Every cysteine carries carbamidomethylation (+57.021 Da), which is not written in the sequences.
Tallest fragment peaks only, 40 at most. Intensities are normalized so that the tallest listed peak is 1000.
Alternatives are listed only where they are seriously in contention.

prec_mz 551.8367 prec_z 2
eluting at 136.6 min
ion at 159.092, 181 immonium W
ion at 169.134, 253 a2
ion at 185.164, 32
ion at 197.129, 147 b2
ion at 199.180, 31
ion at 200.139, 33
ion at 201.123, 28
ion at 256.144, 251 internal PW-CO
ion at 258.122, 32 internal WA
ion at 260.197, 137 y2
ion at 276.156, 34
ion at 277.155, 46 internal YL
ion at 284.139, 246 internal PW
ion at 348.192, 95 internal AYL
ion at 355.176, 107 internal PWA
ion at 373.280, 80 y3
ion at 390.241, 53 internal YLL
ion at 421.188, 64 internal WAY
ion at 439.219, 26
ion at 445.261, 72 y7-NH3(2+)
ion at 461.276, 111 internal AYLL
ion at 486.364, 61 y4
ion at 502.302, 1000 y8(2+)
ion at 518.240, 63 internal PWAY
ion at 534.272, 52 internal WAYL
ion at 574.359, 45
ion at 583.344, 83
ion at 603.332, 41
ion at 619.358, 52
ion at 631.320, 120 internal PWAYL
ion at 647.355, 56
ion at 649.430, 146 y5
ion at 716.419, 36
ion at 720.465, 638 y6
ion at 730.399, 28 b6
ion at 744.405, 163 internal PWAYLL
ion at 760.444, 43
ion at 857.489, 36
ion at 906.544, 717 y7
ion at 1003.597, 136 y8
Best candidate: VPWAYLLLK, confident
Chemical formula: C57H87N11O11; Calculated mass: 1101.6587 Da; Mass error: +0.2 ppm; Matched intensity: 90%; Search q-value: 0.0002; Cleavage: one end was not made by the enzyme; Stretches of unproven order: L8-K9

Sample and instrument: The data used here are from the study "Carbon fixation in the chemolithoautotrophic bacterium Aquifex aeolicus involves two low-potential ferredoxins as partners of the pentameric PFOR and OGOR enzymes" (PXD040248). The sample analysed here came from Aquifex aeolicus. Experimental condition: strain: VF5; material: cells; medium: SME mineral medium with thiosulfate under H2/CO2; time: late exponential phase; extract: total protein extract (5% SDS), S-Trap digestion. The sample was digested using trypsin. Data were collected with HCD fragmentation on Q Exactive.